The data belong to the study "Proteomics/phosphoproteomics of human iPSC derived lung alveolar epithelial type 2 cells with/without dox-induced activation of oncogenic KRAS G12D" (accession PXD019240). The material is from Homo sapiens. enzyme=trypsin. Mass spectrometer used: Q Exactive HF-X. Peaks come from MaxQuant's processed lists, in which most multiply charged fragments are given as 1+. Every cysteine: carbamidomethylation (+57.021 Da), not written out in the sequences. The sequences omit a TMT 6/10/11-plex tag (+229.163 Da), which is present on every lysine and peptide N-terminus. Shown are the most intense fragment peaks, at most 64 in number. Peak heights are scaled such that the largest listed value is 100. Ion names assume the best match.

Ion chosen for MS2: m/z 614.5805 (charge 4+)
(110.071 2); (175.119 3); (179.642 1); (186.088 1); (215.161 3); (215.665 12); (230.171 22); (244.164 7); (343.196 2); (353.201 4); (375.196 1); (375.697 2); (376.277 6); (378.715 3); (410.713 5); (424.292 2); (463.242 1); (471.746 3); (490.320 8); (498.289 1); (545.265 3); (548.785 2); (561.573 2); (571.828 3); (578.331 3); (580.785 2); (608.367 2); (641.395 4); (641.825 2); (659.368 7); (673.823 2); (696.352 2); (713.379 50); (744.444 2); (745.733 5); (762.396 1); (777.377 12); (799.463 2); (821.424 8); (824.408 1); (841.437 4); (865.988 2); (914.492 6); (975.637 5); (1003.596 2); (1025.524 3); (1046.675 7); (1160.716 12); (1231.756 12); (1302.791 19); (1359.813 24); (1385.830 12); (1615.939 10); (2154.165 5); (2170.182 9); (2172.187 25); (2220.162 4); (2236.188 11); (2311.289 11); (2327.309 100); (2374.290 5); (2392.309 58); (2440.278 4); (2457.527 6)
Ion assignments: y1 376.28, y2 490.32, y3(2+) 424.29, y4 975.64, y5 1046.68, y6 1160.72, y7 1231.76, y8 1302.79, b4 777.38, y9-CH4SO 1385.83, b2-NH3 498.29, b4-CH4SO 713.38, b5-CH4SO 841.44, intact tag 230.17
Likeliest peptide: REM[Oxidation]DQTM[Oxidation]AANAQKNK
Certainty: 99%
Other possibilities: none found
Mods: oxidation on M3 and oxidation on M7; Precursor mass error: +0.1 ppm; Cleavages seen: 9 of 14; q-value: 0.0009; From protein: UMP-CMP kinase (CMPK1, P30085); Residues: 74-88; Stretches of unproven order: R1-D4, Q5-M7